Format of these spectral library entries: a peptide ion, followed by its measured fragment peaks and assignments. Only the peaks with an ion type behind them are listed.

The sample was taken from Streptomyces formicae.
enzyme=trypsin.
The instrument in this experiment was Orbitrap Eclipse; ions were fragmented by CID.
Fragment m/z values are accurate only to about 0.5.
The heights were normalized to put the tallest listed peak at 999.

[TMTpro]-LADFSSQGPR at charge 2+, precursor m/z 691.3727
```
mz=312.18 int=49 y3-NH3
mz=329.22 int=15 y3
mz=390.29 int=78 a1
mz=418.28 int=255 b1
mz=419.21 int=12 b1 iso1
mz=457.18 int=33 y4
mz=489.29 int=95 b2
mz=544.40 int=28 y5
mz=604.37 int=870 b3
mz=605.24 int=41 b3 iso1
mz=631.26 int=34 y6
mz=682.40 int=214 p-H2O++
mz=751.31 int=57 b4
mz=778.39 int=999 y7
mz=779.29 int=91 y7 iso1
mz=838.41 int=78 b5
mz=893.36 int=154 y8
mz=894.42 int=23 y8 iso1
mz=907.51 int=22 b6-H2O
mz=925.48 int=67 b6
mz=964.44 int=434 y9
mz=965.41 int=74 y9 iso1
mz=1035.55 int=45 b7-H2O
mz=1036.70 int=14 b7-H2O iso1
mz=1053.53 int=139 b7
mz=1054.50 int=12 b7 iso1
mz=1110.55 int=103 b8
mz=1111.53 int=14 b8 iso1
```
Certainty: 99%

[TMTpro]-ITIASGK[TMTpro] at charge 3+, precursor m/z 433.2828
```
mz=298.15 int=379 y3++
mz=324.69 int=387 y4-H2O++
mz=333.70 int=158 y4++
mz=352.20 int=462 b4++
mz=381.68 int=82 y5-NH3++ or y5-H2O++
mz=386.71 int=63 b5-H2O++
mz=395.76 int=541 b5++
mz=415.19 int=324 b6-H2O++
mz=418.27 int=31 b1
mz=424.29 int=124 b6++
mz=427.27 int=999 p-H2O+++
mz=451.29 int=286 y1
mz=452.24 int=20 y1 iso1
mz=501.29 int=24 b2-H2O
mz=508.32 int=420 y2
mz=509.25 int=64 y2 iso1
mz=519.36 int=85 b2
mz=520.29 int=17 b2 iso1
mz=595.40 int=203 y3
mz=596.26 int=48 y3 iso1
mz=632.41 int=339 b3
mz=633.45 int=87 b3 iso1
mz=648.35 int=51 y4-H2O
mz=703.45 int=216 b4
mz=704.42 int=58 b4 iso1
mz=790.49 int=12 b5
```
Certainty: 99%